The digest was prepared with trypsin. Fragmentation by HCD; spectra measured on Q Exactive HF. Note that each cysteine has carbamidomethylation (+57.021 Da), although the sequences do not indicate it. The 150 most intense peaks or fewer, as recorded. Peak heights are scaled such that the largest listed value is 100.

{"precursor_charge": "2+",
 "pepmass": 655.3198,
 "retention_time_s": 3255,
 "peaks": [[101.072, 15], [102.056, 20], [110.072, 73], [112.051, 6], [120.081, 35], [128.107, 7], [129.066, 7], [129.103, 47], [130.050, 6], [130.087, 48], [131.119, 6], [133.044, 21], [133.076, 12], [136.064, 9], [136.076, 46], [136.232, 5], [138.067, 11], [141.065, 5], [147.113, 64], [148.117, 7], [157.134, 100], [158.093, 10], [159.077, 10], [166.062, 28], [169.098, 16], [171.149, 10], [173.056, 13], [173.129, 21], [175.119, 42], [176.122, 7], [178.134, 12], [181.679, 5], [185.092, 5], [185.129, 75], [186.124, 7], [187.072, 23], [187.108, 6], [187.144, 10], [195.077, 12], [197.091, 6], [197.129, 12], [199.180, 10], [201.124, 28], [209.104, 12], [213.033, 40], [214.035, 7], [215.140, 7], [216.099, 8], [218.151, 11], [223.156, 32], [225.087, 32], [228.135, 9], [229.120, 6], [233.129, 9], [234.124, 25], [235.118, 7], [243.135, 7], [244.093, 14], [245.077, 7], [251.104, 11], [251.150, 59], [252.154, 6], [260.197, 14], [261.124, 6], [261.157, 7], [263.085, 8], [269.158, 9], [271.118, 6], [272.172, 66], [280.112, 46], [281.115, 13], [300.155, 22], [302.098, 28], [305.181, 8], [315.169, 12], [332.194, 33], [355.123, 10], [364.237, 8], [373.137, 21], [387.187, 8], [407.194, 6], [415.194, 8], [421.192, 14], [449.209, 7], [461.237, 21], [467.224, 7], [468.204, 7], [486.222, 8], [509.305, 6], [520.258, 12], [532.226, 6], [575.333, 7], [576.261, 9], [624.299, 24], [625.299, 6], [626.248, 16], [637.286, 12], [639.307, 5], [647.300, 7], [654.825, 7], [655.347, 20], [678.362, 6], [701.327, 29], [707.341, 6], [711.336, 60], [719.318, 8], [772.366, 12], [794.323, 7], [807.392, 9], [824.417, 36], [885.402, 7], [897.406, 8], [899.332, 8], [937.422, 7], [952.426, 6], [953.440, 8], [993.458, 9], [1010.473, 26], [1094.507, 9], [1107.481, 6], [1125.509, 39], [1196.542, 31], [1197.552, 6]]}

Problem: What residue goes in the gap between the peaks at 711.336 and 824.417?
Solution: Taking the difference yields 113.081, in agreement with leucine or isoleucine (L/I), residue mass 113.084.

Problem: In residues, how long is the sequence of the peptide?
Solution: Residue count: 12.

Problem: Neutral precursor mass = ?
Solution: Neutral mass: 1308.625 Da; formula: (m/z − 1.00728) × 2.

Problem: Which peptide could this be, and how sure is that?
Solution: IADGEISYENAK - 99%

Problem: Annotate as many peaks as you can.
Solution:
147.113 → y1
218.151 → y2
332.194 → y3
461.237 → y4
624.299 → y5
711.336 → y6
824.417 → y7
1010.473 → y9
1125.509 → y10
1196.542 → y11
185.129 → b2
300.155 → b3
486.222 → b5
129.103 → y1-H2O
130.087 → y1-NH3
201.124 → y2-NH3
315.169 → y3-NH3
807.392 → y7-NH3
993.458 → y9-NH3
468.204 → b5-H2O
157.134 → a2
244.093 → internal ADG
302.098 → internal DGE
373.137 → internal ADGE
387.187 → internal GEIS
102.056 → immonium E
136.076 → immonium Y
148.117 → y1 M+1
625.299 → y5 M+1
1197.552 → y11 M+1

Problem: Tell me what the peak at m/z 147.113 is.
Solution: The peak at m/z 147.113 is assigned to y1, which represents the last residue (K), charge 1+.

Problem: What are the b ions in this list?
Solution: b2, b3 and b5.